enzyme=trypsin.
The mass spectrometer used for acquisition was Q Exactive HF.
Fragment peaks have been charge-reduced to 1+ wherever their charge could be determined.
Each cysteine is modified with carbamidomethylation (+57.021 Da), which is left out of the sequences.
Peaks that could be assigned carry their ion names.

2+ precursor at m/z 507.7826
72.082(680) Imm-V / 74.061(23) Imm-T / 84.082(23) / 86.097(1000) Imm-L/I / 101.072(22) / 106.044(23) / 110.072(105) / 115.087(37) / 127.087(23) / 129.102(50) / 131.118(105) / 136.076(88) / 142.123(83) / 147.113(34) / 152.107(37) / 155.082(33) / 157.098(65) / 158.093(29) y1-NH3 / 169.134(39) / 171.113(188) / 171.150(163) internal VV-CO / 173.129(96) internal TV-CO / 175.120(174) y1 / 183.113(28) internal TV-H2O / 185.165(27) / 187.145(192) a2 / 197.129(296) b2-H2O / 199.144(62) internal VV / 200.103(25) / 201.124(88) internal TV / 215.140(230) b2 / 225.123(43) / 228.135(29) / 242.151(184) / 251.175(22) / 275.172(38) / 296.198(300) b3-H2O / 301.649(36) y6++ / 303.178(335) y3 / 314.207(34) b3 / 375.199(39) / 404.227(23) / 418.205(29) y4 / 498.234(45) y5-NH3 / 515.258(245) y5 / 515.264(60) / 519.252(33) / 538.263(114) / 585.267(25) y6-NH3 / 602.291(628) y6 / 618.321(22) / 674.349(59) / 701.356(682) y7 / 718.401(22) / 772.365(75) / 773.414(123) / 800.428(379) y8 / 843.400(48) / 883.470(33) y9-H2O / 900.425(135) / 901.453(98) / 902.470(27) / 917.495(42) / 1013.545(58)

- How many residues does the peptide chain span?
  Its length is 10 residues.

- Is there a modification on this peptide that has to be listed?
  No modification to report.

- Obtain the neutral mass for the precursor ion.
  With 1.00728 as the proton mass, (m/z − 1.00728) × 2 = 1013.551 Da.

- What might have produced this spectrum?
  LTVVSPDAGR - 99%

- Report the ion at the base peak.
  The signal at m/z 86.097 corresponds to Imm-L/I, namely the immonium ion of leucine or isoleucine.

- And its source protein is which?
  Ribose-phosphate pyrophosphokinase (prs, A0ABY3Z6E0), residues 172 to 181.

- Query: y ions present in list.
  y1, y3, y4, y5, y6, y7 and y8.